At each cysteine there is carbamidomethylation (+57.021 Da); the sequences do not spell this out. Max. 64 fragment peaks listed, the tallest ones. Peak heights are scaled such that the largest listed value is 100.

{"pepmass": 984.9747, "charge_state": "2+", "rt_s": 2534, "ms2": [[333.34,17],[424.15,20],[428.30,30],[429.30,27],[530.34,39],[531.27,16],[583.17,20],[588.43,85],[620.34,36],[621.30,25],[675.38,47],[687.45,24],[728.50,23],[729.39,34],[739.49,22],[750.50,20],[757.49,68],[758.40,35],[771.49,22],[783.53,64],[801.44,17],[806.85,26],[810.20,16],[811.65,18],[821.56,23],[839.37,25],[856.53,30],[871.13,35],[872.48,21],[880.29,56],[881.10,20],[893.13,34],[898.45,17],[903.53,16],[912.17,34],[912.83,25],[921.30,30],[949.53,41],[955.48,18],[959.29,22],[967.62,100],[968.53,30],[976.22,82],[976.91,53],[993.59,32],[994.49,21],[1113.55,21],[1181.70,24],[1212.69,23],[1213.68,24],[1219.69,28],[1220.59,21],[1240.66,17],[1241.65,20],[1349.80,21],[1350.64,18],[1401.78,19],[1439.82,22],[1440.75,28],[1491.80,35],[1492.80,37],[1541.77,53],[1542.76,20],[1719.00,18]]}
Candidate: PIFGDNGSGMHVHSSLWK
Estimated confidence: 0.99
Elemental formula: C88H129N25O25S
Precursor mass error: +1.8 ppm
Explained intensity: 36%
Bonds covered: 9 of 17
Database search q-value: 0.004
From protein: Glutamine synthetase (H641_07422, U1F9V5)
Species: Cutibacterium granulosum
Residues whose order the peaks leave open: P1-I2, F3-D5, N6-S8, G9-M10, S14-L16
Peak annotations: 333.34 [y2], 428.30 [y3-H2O], 530.34 [b5], 531.27 [b5 isotope], 620.34 [y5], 675.38 [b13++], 739.49 [y6-H2O], 757.49 [y6], 758.40 [y6 isotope], 771.49 [b8-NH3], 856.53 [y7], 880.29 [y16++], 912.17 [b17++], 976.22 [precursor-H2O++], 993.59 [y8], 994.49 [y8 isotope], 1113.55 [b11], 1181.70 [y10], 1212.69 [b12], 1349.80 [b13], 1350.64 [b13 isotope], 1439.82 [y13]

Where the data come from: Organism(s): Cutibacterium granulosum DSM 20700. Proteolysis: trypsin. Instrument and fragmentation method: Orbitrap Fusion Lumos, CID. Low-resolution MS/MS; allow 0.5 m/z on fragment masses.